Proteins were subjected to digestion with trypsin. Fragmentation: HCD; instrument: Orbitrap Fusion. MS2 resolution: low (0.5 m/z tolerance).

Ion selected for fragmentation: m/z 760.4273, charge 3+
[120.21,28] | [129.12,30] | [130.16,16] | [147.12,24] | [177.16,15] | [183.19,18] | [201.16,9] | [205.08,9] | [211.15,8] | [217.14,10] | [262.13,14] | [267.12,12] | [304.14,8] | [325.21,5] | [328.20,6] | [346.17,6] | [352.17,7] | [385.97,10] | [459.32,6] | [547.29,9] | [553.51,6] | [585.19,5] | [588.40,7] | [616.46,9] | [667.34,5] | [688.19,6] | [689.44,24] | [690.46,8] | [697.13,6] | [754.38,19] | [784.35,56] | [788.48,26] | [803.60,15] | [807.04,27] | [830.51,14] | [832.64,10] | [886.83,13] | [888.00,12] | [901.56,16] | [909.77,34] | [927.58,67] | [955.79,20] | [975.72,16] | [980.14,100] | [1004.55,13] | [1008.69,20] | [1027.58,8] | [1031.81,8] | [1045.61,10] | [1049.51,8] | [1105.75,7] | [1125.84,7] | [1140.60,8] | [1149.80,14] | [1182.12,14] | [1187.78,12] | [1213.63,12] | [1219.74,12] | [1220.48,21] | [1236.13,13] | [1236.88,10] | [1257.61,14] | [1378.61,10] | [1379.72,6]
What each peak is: y1 147.12, y4 459.32, y5 588.40, y6 689.44, y7 788.48, y8 901.56, y10 1105.75, y10 2+ 553.51, b2 217.14, b9 1045.61, b11 2+ 616.46, b12 1378.61, y1-H2O 129.12, b9-H2O 1027.58, b11-H2O 1213.63, parent-H2O 3+ 754.38, imm(F) 120.21, y6 13C 690.46, b12 13C 1379.72
Candidate peptides: {"ESEVLRLFAEGFLVTEIAKK": "very high"}
Chemical formula: C105H171N25O31 | Precursor error: +1.2 ppm | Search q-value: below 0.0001 | Precursor neutral mass: 2278.260 Da